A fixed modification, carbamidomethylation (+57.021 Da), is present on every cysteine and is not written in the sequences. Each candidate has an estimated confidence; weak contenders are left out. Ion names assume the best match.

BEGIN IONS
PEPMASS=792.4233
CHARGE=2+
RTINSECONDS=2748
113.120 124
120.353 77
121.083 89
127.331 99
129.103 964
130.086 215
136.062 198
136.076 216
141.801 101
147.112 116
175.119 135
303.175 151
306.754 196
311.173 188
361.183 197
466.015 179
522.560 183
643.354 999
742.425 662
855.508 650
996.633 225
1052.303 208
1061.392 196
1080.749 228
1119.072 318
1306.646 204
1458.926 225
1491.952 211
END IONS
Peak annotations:
- 175.119: y1 +R
- 303.175: y3 +AG
- 643.354: y7
- 742.425: y8 +V
- 855.508: y9 +I
First choice: ISGQDDIIVGSPVAGR
Match confidence: 0.45
Alternative assignments: LSGQDDIIVGSPVAGR [0.45]
Neutral mass: 1582.832 Da

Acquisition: Sample conditions: organism: Bacillus sp. Cleaved with trypsin.